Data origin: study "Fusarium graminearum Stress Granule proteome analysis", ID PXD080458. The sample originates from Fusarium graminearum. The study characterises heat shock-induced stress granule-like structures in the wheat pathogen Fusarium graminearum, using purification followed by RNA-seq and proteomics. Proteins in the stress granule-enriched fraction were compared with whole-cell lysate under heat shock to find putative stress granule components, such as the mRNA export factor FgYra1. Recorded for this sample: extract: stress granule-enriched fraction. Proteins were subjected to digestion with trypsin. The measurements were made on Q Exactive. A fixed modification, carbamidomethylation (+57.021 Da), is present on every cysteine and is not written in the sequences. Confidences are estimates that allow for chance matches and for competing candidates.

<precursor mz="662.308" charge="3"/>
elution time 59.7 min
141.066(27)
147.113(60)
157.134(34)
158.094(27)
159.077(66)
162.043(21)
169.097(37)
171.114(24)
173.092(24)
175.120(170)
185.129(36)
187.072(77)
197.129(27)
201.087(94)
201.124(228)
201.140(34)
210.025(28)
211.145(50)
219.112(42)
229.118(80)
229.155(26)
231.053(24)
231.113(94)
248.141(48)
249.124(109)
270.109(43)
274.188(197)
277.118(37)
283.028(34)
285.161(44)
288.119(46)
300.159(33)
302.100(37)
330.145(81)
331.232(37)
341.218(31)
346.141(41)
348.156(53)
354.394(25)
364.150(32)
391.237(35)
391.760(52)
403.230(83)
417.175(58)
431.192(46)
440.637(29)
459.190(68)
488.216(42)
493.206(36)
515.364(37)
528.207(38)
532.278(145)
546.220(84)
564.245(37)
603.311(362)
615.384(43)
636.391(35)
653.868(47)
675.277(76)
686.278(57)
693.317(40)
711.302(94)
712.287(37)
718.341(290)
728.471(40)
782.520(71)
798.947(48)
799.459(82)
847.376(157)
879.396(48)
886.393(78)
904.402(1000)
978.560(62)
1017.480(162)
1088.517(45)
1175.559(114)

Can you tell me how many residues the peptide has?
18 residues long.

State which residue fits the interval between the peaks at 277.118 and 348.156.
The difference is 71.038, which corresponds to alanine (A), residue mass 71.037.

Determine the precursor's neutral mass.
A neutral mass of 1983.902 Da follows from (m/z − 1.00728) × 3.

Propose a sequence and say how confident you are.
EFAESFVSALGEDAEEVR - 99%

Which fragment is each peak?
904.402  y8
603.311  y5
718.341  y6
201.124  EV-CO internal
274.188  y2
175.120  y1
1017.480  y9
847.376  y7
532.278  y4
1175.559  y11
249.124  a2
711.302  b6
201.087  AE internal
546.220  b5-H2O
403.230  y3
330.145  b3-H2O
229.118  EV internal
886.393  y8-H2O
187.072  GE internal
459.190  b4-H2O
159.077  SA internal
348.156  b3
879.396  b8-H2O
288.119  AES internal
1088.517  y10
270.109  AES-H2O internal
219.112  FA internal
346.141  ESF-H2O internal
277.118  b2
302.100  GED internal
185.129  AL internal
157.134  AL-CO internal
300.159  LGE internal
364.150  ESF internal
141.066  SA-H2O internal
158.094  y1-NH3
171.114  LG internal
173.092  AE-CO internal